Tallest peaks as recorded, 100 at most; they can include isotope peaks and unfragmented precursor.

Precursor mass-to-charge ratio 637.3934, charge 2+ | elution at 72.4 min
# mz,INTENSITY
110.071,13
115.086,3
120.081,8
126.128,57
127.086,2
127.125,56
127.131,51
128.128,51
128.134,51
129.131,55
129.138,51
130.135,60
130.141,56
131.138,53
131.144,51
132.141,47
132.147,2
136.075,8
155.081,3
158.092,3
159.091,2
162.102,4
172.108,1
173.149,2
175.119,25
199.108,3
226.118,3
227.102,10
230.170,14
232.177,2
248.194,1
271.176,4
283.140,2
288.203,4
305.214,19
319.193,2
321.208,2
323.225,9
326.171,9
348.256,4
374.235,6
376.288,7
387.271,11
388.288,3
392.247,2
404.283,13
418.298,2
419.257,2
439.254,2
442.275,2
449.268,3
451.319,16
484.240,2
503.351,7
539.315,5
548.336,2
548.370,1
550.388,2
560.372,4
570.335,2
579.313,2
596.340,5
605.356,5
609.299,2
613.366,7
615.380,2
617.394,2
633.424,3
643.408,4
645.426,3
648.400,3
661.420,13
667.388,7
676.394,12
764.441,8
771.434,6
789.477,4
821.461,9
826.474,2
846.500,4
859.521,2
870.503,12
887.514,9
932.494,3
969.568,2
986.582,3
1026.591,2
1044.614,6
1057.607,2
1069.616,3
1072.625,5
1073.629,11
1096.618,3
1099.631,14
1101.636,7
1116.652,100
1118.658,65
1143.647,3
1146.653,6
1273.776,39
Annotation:
- 175.119: y1
- 288.203: y2
- 387.271: y3
- 613.366: y5
- 771.434: y7
- 870.503: y8
- 404.283: b1
- 503.351: b2
- 560.372: b3
- 661.420: b4
- 887.514: b6
- 986.582: b7
- 158.092: y1-17
- 271.176: y2-17
- 596.340: y5-17
- 643.408: b4-18
- 376.288: a1
- 633.424: a4
- 859.521: a6
- 1273.776: precursor
- 326.171: internal-PEV
- 439.254: internal-PEVL
- 305.214: cleaved tag
- 126.128: reporter
- 127.125: reporter
- 127.131: reporter
- 128.128: reporter
- 128.134: reporter
- 129.131: reporter
- 129.138: reporter
- 130.135: reporter
- 130.141: reporter
- 131.138: reporter
- 131.144: reporter
- 132.141: reporter
- 132.147: reporter
First choice: (tmtpro)-VVGTPEVLR [0.99]
Theoretical neutral mass: 1272.7726 Da; Error: -0.3 ppm; Explained intensity: 66%; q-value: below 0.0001; Neutral mass: 1272.772 Da

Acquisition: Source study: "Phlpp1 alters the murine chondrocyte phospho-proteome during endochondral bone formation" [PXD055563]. Origin (species): Mus musculus. Experimental condition: material: chondrocytes; extract: total protein (unenriched); fraction: 05. The digest was prepared with trypsin. The instrument in this experiment was Orbitrap Fusion Lumos.